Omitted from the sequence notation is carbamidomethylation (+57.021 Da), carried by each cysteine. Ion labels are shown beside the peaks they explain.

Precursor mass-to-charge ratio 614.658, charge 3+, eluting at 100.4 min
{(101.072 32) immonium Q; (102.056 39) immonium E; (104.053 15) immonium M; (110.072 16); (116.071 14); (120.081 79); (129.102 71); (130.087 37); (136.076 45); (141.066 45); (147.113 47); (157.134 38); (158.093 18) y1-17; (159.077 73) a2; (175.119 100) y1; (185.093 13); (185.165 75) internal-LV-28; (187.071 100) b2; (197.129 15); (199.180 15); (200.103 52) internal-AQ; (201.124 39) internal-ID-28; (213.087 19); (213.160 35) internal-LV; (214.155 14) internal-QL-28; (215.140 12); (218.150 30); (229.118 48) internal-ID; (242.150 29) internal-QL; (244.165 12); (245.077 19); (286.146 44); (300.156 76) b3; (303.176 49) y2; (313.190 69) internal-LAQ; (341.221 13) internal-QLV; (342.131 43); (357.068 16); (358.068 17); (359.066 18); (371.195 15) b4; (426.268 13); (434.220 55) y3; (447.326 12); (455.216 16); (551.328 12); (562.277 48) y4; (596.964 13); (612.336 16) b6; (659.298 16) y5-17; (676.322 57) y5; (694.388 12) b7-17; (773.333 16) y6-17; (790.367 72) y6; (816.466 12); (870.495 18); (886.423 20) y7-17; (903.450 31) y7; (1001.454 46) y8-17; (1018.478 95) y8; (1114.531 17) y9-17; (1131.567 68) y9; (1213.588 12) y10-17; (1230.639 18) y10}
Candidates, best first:
- GELAQLVIDLNNQMQR | 99%
Formula: C77H132N24O26S | Share of listed intensity explained: 66% | Bond coverage: 13 of 15 | Protein: Autophagy-related protein 16-1 (ATG16L1, Q676U5) | Residues: 104-119 | Measured neutral mass: 1840.952 Da | Stretches of unproven order: G1-E2, Q5-L6

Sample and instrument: Sample: Homo sapiens. Sample details: material: kidney tissue; method: LC-MS/MS, Q Exactive HF. Protein cleavage by trypsin. Fragmented using HCD.